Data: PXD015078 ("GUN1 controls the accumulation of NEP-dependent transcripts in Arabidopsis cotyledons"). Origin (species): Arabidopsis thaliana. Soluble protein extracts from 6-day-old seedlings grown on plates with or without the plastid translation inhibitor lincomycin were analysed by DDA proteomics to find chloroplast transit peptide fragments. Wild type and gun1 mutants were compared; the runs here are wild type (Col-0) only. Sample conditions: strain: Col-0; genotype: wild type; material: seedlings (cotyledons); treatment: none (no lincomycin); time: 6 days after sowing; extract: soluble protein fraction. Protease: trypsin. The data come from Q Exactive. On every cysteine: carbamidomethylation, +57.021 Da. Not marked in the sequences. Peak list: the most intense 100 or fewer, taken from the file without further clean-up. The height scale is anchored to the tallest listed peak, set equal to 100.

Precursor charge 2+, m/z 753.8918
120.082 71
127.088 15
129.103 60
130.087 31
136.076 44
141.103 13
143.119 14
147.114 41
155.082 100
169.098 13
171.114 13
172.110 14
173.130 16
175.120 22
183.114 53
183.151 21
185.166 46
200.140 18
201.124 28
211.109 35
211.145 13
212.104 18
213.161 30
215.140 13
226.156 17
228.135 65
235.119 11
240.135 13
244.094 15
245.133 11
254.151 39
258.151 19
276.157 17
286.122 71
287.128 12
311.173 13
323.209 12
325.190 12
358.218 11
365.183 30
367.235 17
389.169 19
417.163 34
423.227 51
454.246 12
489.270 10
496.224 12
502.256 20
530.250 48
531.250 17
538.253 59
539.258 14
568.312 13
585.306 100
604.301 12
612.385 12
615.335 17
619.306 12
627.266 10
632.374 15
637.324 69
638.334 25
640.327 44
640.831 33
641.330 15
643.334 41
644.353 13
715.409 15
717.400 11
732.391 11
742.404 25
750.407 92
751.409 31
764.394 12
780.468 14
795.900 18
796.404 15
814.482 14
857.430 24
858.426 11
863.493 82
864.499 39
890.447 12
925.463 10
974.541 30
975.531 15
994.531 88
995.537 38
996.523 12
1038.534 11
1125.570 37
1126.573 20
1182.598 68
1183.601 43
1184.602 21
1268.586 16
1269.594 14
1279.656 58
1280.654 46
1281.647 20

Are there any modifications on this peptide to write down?
No, nothing to report.

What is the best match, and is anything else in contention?
LNPGMMLLVDFEK (99%)

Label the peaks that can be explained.
120.082 [imm F]; 129.103 [y1-H2O]; 130.087 [y1-NH3]; 147.114 [y1]; 200.140 [a2]; 211.109 [b2-NH3]; 228.135 [b2]; 258.151 [y2-H2O]; 276.157 [y2]; 286.122 [internal PGM]; 287.128 [internal PGM isotope]; 325.190 [b3]; 358.218 [internal MLL]; 365.183 [b4-NH3]; 417.163 [internal PGMM]; 423.227 [y3]; 496.224 [b5-NH3]; 530.250 [internal PGMML]; 531.250 [internal PGMML isotope]; 538.253 [y4]; 539.258 [y4 isotope]; 619.306 [y5-H2O]; 627.266 [b6-NH3]; 637.324 [y5]; 640.327 [y11(2+)]; 640.831 [y11(2+) isotope]; 641.330 [y11(2+) 2nd isotope]; 643.334 [internal PGMMLL]; 732.391 [y6-H2O]; 750.407 [y6]; 751.409 [y6 isotope]; 863.493 [y7]; 864.499 [y7 isotope]; 994.531 [y8]; 995.537 [y8 isotope]; 1125.570 [y9]; 1126.573 [y9 isotope]; 1182.598 [y10]; 1183.601 [y10 isotope]; 1184.602 [y10 2nd isotope]; 1279.656 [y11]; 1280.654 [y11 isotope]; 1281.647 [y11 2nd isotope]

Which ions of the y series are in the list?
y1, y2, y3, y4, y5, y6, y7, y8, y9, y10 and y11.

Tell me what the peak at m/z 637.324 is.
m/z 637.324 is assigned as y5, that is, the last 5 residues (VDFEK), charge 1+.

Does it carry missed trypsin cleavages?
Count: 0.

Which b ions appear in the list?
b2 and b3.